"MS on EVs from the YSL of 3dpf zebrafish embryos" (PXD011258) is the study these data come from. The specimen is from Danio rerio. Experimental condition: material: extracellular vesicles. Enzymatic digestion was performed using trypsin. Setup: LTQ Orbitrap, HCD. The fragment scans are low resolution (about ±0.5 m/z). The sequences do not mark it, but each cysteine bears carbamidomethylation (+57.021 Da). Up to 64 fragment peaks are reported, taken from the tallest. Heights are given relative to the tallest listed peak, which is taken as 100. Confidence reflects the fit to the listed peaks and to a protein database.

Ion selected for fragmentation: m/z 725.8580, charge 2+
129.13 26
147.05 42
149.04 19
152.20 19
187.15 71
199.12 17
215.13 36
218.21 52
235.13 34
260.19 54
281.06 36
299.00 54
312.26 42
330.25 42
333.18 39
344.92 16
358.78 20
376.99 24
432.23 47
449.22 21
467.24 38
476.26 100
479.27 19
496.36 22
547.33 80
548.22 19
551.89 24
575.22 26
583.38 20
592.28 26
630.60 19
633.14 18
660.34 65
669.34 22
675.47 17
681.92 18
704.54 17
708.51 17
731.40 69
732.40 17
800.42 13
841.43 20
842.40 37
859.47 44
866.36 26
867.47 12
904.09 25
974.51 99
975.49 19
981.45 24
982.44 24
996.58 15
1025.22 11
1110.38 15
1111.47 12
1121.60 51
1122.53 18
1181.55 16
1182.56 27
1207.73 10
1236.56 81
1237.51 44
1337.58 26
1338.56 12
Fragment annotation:
| m/z | ion |
|---|---|
| 129.13 | y1-H2O |
| 147.05 | y1 |
| 187.15 | a2 |
| 215.13 | b2 |
| 218.21 | y2 |
| 330.25 | b3 |
| 333.18 | y3 |
| 432.23 | y4 |
| 449.22 | a4 |
| 547.33 | y5 |
| 548.22 | y5 iso1 |
| 575.22 | b5-NH3 |
| 592.28 | b5 |
| 660.34 | y6 |
| 669.34 | y12^2 |
| 731.40 | y7 |
| 732.40 | y7 iso1 |
| 841.43 | y8-H2O |
| 859.47 | y8 |
| 974.51 | y9 |
| 975.49 | y9 iso1 |
| 1121.60 | y10 |
| 1122.53 | y10 iso1 |
| 1236.56 | y11 |
| 1237.51 | y11 iso1 |
| 1337.58 | y12 |
| 1338.56 | y12 iso1 |
Peptide: LTDFDQAIDVDAK
Match confidence: 99%
Formula: C63H99N15O24 | Theoretical neutral mass: 1449.6987 Da | Error: +1.9 ppm | Bond coverage: 12 of 12 | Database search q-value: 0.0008 | Organism: Danio rerio | Peptide ends: one end was not made by the enzyme